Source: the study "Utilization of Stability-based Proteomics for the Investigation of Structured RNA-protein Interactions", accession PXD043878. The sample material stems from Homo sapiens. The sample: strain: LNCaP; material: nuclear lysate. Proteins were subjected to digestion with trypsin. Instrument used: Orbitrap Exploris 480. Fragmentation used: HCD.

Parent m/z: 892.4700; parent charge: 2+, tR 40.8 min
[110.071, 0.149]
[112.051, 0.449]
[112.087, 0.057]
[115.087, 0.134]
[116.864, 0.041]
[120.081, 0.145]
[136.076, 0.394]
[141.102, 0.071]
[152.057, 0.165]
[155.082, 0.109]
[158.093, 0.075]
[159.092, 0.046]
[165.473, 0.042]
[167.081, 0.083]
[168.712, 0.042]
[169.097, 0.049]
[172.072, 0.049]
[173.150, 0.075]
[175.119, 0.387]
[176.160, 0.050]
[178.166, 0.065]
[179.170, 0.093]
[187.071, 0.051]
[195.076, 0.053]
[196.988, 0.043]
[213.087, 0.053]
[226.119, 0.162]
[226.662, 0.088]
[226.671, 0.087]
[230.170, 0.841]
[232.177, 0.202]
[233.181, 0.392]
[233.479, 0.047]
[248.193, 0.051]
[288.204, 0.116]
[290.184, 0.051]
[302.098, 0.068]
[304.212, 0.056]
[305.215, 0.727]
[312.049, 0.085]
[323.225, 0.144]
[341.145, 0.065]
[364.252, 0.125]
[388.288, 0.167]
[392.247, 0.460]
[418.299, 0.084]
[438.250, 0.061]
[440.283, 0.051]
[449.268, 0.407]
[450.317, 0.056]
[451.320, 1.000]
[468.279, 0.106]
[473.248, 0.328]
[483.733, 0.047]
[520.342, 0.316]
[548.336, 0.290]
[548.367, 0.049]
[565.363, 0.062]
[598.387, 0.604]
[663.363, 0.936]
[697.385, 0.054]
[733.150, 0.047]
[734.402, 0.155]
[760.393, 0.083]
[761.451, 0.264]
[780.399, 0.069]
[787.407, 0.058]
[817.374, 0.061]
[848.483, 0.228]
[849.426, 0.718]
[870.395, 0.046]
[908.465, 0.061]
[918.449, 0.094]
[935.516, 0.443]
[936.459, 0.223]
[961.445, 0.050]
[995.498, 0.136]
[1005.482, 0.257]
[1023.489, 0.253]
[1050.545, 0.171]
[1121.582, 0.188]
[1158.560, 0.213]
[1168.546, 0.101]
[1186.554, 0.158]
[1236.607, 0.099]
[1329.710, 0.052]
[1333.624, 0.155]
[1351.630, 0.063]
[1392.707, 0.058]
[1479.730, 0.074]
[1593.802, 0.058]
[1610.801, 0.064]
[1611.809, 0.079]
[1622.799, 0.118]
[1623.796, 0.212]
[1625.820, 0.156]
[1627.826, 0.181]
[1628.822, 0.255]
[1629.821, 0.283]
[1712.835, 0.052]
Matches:
1. (+304.21)-SGVDADSSYFK(+304.21) | 99%
Mods: a TMTpro tag on the N-terminus and a TMTpro tag on K11
Monoisotopic mass: 1782.9285 Da
Intensity explained: 55%
Backbone bonds with an ion: 10 of 10
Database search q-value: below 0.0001
Protein: Dehydrogenase/reductase SDR family member 7 (DHRS7, Q9Y394)
Organism: Homo sapiens
Neutral mass: 1782.925 Da
Order taken from the database: none
Assignments: 451.320 -> y1, 663.363 -> b4, 305.215 -> tag ion, 849.426 -> b6, 598.387 -> y2, 392.247 -> b1, 935.516 -> y5, 449.268 -> b2, 136.076 -> imm. Y, 520.342 -> a3, 548.336 -> b3, 761.451 -> y3, 1005.482 -> b8-H2O, 1023.489 -> b8, 848.483 -> y4, 936.459 -> b7, 1158.560 -> a9, 1121.582 -> y7, 1050.545 -> y6, 1186.554 -> b9, 734.402 -> b5, 1333.624 -> b10, 120.081 -> imm. F, 995.498 -> a8, 364.252 -> a1, 1168.546 -> b9-H2O, 1236.607 -> y8, 918.449 -> b7-H2O, 302.098 -> int. DAD, 908.465 -> a7, 1392.707 -> y10, 187.071 -> int. DA